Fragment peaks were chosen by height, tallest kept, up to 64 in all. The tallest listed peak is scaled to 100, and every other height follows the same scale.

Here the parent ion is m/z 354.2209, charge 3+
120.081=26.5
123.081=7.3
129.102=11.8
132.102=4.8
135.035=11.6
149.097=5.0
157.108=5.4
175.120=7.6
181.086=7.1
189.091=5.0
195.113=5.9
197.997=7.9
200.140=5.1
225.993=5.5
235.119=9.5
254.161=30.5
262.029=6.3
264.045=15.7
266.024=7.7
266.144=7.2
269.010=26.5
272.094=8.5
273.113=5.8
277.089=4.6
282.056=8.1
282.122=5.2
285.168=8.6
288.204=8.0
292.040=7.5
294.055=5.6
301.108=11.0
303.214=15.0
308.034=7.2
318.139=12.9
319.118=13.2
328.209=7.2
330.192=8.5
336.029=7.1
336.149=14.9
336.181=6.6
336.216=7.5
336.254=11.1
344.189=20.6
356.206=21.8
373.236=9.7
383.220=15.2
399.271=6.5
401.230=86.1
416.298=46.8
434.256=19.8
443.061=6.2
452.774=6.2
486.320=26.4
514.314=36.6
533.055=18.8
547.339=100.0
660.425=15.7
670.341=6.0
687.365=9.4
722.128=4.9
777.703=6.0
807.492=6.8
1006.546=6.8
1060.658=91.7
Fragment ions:
y1 +L 132.10
y2 +R 288.20
y3 +K 416.30
y4 +M 547.34
y5 +L 660.43
y6 +F 807.49
y7(2+) +P 452.77
b2 +RP 254.16
b3 +F 401.23
b4 +L 514.31
y3-NH3 399.27
y3-NH3(2+) 200.14
b3-H2O 383.22
a3 373.24
a4 486.32
imm F 120.08
Candidate: RPFLMKRL - 0.99
Calculated mass: 1059.6375 Da; Explained intensity: 44%; Backbone bonds with an ion: 7 of 7; From protein: Nostrin (NOSTRIN, Q8IVI9); Position in protein: 404-411; Taxon: Homo sapiens; Residues the ladder does not order: none

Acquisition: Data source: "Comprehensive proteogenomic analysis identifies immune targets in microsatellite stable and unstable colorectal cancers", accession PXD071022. Species of origin: Homo sapiens. Conditions of this sample: material: primary tumor tissue (colon); clinical group: mucinous adenocarcinoma; extract: HLA class I peptides (W6/32 immunoprecipitation). Protease: none. For these measurements the instrument was Orbitrap Ascend.